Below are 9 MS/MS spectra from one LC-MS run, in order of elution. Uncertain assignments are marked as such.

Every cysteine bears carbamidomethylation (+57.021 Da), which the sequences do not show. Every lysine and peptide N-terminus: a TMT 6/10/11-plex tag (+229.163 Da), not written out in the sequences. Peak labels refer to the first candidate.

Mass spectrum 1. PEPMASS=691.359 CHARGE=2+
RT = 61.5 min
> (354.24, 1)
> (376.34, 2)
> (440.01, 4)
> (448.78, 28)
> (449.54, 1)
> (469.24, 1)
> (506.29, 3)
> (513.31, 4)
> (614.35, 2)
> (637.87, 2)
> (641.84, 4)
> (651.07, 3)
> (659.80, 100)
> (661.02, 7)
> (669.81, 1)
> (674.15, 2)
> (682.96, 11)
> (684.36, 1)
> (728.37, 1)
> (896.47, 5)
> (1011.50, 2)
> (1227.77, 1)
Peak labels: no ion series assigned
Best match: TTNWQTM[+15.9949]VR, uncertain

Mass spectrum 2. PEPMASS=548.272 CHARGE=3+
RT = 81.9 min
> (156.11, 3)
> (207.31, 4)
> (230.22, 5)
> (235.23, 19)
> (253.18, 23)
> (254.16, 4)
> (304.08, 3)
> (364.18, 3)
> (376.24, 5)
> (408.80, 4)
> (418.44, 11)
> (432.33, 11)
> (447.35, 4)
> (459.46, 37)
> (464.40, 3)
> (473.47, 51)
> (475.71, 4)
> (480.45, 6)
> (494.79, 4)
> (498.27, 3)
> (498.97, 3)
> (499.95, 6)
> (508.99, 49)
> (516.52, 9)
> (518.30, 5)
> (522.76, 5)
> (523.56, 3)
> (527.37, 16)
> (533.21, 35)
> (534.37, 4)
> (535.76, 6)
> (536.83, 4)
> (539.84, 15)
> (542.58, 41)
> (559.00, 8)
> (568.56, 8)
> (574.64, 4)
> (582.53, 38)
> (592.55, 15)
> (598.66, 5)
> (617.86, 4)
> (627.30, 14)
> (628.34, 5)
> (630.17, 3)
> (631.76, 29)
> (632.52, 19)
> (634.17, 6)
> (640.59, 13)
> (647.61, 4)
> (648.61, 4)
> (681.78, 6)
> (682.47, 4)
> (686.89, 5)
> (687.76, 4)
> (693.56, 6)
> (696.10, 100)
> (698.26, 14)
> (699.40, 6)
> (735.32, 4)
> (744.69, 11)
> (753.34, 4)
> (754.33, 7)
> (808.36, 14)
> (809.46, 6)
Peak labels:
156.11,y1
253.18,y2
627.30,y5
698.26,y6
418.44,y7++
475.71,y8++
533.21,b3
808.36,b5
473.47,b6++
508.99,b7++
582.53,b8++
631.76,b9++
696.10,b10++
744.69,b11++
235.23,y2-H2O
542.58,p-H2O+++
534.37,b3 iso1
628.34,y5 iso1
699.40,y6 iso1
809.46,b5 iso1
Best match: VFGCDHAFVQPH, secure
Monoisotopic mass: 1641.7925 Da
Matched intensity: 61%
Bonds covered: 9 of 11

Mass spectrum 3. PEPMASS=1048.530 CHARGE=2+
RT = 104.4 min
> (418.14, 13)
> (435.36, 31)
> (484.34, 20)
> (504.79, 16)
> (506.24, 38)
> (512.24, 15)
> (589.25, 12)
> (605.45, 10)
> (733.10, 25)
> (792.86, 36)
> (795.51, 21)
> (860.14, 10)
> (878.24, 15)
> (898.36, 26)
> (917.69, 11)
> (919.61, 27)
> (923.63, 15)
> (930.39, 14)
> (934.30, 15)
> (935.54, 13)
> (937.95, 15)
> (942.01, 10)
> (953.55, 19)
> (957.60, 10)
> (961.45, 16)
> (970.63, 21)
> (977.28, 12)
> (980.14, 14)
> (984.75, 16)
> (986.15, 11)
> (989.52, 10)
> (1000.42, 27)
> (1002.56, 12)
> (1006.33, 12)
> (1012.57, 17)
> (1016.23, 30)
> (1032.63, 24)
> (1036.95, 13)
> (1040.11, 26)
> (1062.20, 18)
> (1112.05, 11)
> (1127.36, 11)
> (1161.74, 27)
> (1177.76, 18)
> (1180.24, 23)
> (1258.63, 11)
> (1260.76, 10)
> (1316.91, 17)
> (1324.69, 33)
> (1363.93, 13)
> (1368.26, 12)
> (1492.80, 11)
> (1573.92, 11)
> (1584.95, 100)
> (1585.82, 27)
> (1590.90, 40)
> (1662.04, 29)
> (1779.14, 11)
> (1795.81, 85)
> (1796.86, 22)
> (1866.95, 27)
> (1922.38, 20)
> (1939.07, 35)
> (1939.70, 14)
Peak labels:
435.36,y3
506.24,y4
605.45,y5
919.61,y7
1161.74,y9
1324.69,y10
1584.95,y12
792.86,y12++
1795.81,y14
512.24,b3
1177.76,b8
1363.93,b9
1590.90,b11
1662.04,b12
917.69,b6-H2O
1032.63,b7-NH3
1573.92,b11-NH3
484.34,a3
1585.82,y12 iso1
1796.86,y14 iso1
Best match: APNPYYNQWQVAPYR, secure
Monoisotopic mass: 2095.0478 Da
Matched intensity: 46%
Bonds covered: 9 of 14

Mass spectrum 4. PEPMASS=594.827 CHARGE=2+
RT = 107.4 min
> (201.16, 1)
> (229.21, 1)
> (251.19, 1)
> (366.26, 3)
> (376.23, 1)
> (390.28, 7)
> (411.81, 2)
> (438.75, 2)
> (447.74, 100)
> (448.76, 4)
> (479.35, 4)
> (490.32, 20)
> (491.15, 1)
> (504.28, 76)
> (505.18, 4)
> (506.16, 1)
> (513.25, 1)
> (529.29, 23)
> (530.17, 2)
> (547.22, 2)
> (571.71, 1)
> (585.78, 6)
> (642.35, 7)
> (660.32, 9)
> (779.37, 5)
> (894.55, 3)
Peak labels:
660.32,y5
529.29,b3
779.37,b5
390.28,b5++
894.55,b6
447.74,b6++
504.28,b7++
585.78,p-H2O++
530.17,b3 iso1
Best match: IADLHDIY, secure
Monoisotopic mass: 1187.6389 Da
Matched intensity: 80%
Bonds covered: 4 of 7

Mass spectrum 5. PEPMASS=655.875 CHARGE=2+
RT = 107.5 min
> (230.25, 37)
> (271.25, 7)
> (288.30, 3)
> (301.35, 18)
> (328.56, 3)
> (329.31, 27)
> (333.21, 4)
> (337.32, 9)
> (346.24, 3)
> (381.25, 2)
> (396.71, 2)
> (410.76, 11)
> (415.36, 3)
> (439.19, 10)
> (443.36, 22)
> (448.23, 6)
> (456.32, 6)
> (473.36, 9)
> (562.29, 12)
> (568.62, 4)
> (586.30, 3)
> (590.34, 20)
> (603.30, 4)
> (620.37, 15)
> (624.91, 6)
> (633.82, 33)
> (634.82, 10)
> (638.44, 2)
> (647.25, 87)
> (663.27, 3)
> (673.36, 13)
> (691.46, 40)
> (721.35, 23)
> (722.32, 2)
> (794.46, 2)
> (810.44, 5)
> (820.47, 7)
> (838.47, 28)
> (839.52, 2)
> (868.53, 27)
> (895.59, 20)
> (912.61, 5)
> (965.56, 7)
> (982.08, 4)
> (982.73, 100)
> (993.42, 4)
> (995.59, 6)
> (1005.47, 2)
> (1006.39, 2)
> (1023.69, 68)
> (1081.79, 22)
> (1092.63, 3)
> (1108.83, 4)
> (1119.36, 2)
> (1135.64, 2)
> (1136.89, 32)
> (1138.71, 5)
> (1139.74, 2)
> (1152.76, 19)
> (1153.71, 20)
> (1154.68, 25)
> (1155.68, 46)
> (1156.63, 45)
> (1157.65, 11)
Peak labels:
288.30,y2
473.36,y4
620.37,y5
721.35,y6
868.53,y7
982.73,y8
329.31,b1
443.36,b2
590.34,b3
691.46,b4
838.47,b5
895.59,b6
1023.69,b7
1136.89,b8
271.25,y2-NH3
456.32,y4-NH3
603.30,y5-NH3
965.56,y8-NH3
673.36,b4-H2O
820.47,b5-H2O
1005.47,b7-H2O
301.35,a1
415.36,a2
562.29,a3
995.59,a7
647.25,p-H2O++
722.32,y6 iso1
839.52,b5 iso1
Best match: VNFTFGQIR, secure
Monoisotopic mass: 1309.7346 Da
Matched intensity: 62%
Bonds covered: 8 of 8

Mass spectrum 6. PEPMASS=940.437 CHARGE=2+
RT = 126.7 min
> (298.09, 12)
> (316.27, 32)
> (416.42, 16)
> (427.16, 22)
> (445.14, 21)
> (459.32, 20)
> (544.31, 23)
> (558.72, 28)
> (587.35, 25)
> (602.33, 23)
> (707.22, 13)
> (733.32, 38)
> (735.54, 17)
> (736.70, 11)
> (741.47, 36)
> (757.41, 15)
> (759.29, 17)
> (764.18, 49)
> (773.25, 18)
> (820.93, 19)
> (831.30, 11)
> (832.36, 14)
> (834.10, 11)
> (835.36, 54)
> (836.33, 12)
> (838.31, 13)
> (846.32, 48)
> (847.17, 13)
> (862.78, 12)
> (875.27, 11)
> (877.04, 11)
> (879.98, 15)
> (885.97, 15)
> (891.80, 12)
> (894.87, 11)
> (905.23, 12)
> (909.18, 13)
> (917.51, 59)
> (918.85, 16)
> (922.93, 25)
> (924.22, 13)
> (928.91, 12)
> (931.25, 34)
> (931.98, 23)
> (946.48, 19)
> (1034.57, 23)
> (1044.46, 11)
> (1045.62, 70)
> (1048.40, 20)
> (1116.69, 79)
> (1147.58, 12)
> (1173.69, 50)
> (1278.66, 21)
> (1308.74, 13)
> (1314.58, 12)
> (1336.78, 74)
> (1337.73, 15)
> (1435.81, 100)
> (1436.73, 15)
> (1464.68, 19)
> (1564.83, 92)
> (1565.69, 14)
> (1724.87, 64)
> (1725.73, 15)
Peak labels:
316.27,y2
445.14,y3
544.31,y4
707.22,y5
764.18,y6
835.36,y7
1034.57,y9
1147.58,y10
1278.66,y11
1464.68,y13
416.42,b1
602.33,b3
846.32,b5
917.51,b6
1045.62,b7
1116.69,b8
1173.69,b9
1336.78,b10
1435.81,b11
1564.83,b12
1724.87,b13
298.09,y2-H2O
427.16,y3-H2O
946.48,y8-NH3
1308.74,a10
931.25,p-H2O++
836.33,y7 iso1
847.17,b5 iso1
1337.73,b10 iso1
1436.73,b11 iso1
1565.69,b12 iso1
1725.73,b13 iso1
Best match: WGEMLAQAGYVECH, secure
Monoisotopic mass: 1878.8596 Da
Matched intensity: 68%
Bonds covered: 12 of 13

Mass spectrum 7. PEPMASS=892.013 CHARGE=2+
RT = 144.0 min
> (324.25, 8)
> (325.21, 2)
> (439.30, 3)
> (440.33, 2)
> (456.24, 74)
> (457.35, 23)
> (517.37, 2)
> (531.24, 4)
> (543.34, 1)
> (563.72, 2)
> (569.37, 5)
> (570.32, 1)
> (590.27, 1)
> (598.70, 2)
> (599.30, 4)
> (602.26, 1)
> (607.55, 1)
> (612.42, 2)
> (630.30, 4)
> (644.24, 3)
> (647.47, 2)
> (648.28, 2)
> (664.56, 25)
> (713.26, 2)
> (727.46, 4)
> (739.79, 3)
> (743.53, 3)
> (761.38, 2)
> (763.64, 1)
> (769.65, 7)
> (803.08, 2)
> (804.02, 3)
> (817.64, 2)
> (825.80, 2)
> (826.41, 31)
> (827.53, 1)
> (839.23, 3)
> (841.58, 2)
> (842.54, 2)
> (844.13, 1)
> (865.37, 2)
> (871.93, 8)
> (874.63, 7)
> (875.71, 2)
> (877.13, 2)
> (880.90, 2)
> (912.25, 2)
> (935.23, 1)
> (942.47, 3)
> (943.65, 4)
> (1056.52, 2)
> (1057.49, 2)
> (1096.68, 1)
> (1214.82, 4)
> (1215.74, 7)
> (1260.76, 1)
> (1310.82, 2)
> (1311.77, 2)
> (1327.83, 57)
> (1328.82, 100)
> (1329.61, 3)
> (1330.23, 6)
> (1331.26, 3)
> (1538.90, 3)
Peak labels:
456.24,y4
569.37,y5
727.46,y7
871.93,b6
942.47,b7
1056.52,b8
1214.82,b10
1327.83,b11
664.56,b11++
439.30,y4-NH3
457.35,y4 iso1
570.32,y5 iso1
Best match: TVQELAANSAIPIIN, probable
Monoisotopic mass: 1782.0090 Da
Matched intensity: 44%
Bonds covered: 5 of 14

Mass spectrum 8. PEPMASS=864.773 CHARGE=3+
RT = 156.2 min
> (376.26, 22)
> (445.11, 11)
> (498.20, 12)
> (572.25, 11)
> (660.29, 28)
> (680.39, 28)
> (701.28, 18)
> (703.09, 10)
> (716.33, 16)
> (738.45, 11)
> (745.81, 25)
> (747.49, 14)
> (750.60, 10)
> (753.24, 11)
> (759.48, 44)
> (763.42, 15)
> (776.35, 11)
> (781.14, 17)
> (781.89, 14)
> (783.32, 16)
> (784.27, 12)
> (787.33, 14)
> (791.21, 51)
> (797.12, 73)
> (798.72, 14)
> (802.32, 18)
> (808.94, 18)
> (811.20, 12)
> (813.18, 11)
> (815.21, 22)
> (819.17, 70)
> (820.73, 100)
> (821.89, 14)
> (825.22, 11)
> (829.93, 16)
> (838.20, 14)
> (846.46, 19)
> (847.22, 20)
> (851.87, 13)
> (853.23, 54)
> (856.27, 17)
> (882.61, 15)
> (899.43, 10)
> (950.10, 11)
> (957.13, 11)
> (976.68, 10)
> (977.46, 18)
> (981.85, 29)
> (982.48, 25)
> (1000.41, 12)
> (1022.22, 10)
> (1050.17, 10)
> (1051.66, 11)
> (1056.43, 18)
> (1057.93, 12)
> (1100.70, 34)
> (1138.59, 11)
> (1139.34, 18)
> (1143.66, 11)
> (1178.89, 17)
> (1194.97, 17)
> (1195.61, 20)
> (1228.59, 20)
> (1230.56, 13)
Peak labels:
445.11,y4
701.28,y7
660.29,b4
856.27,b6
1056.43,b8
1143.66,b9
745.81,b12++
882.61,b15++
981.85,b17++
1138.59,b20++
1194.97,b21++
1230.56,b10 or b22++
Best match: EEATPVSLSSFLADSQAGQQLAN, probable
Monoisotopic mass: 2591.2918 Da
Matched intensity: 16%
Bonds covered: 11 of 22

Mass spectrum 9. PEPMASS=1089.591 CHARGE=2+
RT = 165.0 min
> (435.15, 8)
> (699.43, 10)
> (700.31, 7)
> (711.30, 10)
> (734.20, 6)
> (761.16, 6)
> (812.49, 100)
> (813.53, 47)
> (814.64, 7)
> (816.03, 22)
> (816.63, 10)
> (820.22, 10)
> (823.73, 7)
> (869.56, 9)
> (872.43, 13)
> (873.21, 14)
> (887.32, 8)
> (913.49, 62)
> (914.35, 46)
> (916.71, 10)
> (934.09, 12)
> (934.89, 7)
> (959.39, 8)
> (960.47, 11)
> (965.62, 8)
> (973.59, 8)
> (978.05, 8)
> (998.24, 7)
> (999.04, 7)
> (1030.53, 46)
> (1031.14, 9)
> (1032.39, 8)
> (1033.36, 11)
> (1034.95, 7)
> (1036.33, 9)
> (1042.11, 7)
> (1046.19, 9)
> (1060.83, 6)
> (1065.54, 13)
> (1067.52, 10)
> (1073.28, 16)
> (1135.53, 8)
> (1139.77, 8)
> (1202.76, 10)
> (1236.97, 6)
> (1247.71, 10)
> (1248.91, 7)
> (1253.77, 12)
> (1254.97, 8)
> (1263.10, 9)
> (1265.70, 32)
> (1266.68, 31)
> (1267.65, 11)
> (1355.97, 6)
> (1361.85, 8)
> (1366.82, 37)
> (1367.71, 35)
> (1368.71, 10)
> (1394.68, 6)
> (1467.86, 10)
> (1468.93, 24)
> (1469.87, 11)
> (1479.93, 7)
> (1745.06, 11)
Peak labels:
435.15,y4
711.30,y6
1265.70,y11
1366.82,y12
1479.93,y13
699.43,b4
812.49,b5
913.49,b6
1139.77,b8
1253.77,b9
1467.86,b11
1247.71,y11-H2O
813.53,b5 iso1
914.35,b6 iso1
1266.68,y11 iso1
1367.71,y12 iso1
Best match: DQLIITPENTIYISDIT, probable
Monoisotopic mass: 2177.1670 Da
Matched intensity: 49%
Bonds covered: 7 of 16

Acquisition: Organism: Paratrimastix pyriformis. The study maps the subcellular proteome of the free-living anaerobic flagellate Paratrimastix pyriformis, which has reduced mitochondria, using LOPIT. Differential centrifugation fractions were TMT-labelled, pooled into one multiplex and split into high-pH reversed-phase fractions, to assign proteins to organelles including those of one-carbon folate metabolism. The sample: material: cells; tmt channels: differential centrifugation subcellular fractions (LOPIT). Protein digestion was performed with trypsin. The instrument was Orbitrap Fusion, and the fragmentation method was CID. The fragment scans are low resolution (about ±0.5 m/z).